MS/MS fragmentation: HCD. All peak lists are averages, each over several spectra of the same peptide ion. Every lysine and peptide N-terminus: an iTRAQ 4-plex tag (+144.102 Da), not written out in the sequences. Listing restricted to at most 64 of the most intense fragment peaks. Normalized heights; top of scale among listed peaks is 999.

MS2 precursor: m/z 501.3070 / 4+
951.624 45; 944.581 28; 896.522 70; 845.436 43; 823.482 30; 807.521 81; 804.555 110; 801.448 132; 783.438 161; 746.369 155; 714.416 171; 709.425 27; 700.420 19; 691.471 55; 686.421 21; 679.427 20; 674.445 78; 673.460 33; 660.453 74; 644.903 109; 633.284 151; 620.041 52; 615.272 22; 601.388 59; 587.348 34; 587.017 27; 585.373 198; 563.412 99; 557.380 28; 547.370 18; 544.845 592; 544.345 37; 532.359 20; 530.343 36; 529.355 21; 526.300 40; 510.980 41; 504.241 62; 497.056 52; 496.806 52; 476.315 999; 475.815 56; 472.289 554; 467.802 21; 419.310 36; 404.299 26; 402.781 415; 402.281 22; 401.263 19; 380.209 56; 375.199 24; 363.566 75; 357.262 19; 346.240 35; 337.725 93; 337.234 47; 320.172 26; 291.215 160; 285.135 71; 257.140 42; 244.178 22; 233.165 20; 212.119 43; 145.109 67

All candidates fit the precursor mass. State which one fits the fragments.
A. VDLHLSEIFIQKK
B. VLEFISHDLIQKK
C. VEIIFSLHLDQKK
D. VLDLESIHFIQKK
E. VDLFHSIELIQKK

D fits best.

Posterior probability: 0.99
Explained peaks:
- y(1)+, 291.215
- y(2)+, 563.412
- y(3)+, 691.471
- y(3)++, 346.240
- y(4)+, 804.555
- y(4)++, 402.781
- y(5)+, 951.624
- y(5)++, 476.315
- y(6)++, 544.845
- y(6)+++, 363.566
- y(7)++, 601.388
- y(7)+++, 401.263
- y(8)++, 644.903
- y(9)++, 709.425
- y(10)+++, 510.980
- y(11)++, 823.482
- y(12)+++, 587.017
- b(1)+, 244.178
- b(2)+, 357.262
- b(3)+, 472.289
- b(4)+, 585.373
- b(5)+, 714.416
- b(6)+, 801.448
- b(8)++, 526.300
- y(3)-H2O+, 673.460
- y(3)-NH3+, 674.445
- y(3)-NH3++, 337.725
- y(5)-NH3++, 467.802
- y(9)-H2O++, 700.420
- b(6)-H2O+, 783.438
- b(7)-H2O+, 896.522
- a(4)+, 557.380
- a(5)+, 686.421
- precursor-H2O++++, 496.806
- precursor-NH3++++, 497.056
- int HF-CO, 257.140
- int HF, 285.135
- cleaved tag, 145.109
- y(12)+++ isotope, 587.348